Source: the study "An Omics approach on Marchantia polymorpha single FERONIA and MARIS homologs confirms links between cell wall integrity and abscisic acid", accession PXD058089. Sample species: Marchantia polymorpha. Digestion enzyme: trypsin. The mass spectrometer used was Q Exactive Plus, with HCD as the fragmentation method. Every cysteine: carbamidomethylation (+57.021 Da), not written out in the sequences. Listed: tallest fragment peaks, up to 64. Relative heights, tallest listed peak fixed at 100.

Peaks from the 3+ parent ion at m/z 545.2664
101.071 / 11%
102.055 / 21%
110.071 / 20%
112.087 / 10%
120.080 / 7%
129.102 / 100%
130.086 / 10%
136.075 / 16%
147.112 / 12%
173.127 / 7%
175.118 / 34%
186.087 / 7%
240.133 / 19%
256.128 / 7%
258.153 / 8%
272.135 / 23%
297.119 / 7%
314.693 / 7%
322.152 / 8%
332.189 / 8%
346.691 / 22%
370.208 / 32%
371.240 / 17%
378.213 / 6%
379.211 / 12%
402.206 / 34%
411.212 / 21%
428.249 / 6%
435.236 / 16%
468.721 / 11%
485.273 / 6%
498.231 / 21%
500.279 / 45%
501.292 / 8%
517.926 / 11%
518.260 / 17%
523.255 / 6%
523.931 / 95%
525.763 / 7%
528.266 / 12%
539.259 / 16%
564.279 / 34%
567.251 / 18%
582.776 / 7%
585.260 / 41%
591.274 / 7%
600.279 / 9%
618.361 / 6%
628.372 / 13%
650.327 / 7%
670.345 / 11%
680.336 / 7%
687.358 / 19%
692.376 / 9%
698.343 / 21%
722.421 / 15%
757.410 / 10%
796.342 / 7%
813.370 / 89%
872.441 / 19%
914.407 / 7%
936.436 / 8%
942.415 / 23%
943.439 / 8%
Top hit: RDPESLDEKEIM[Oxidation]R, firm, 99%
Elemental formula: C66H112N20O26S
Monoisotopic mass: 1632.7777 Da
Share of listed intensity explained: 65%
Bonds covered: 10 of 12
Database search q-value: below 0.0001
Annotation: 102.055 E immonium, 112.087 R-NH3 immonium, 175.118 y1, 258.153 y2-CH4SO, 272.135 b2, 314.693 y5-CH4SO^2, 322.152 y2, 346.691 y5^2, 371.240 y3-CH4SO, 379.211 y6-CH4SO^2, 402.206 y6-H2O^2, 411.212 y6^2, 435.236 y3, 468.721 y7^2, 498.231 b4, 500.279 y4-CH4SO, 518.260 KEIM[Oxidation] internal, 523.931 parent-CH4SO^3, 539.259 parent-H2O^3, 564.279 y4, 567.251 b5-H2O, 585.260 b5, 591.274 b10-H2O^2, 600.279 b10^2, 628.372 y5-CH4SO, 670.345 a6, 680.336 b6-H2O, 692.376 y5, 698.343 b6, 796.342 b7-NH3, 813.370 b7, 872.441 y7-CH4SO, 936.436 y7, 942.415 b8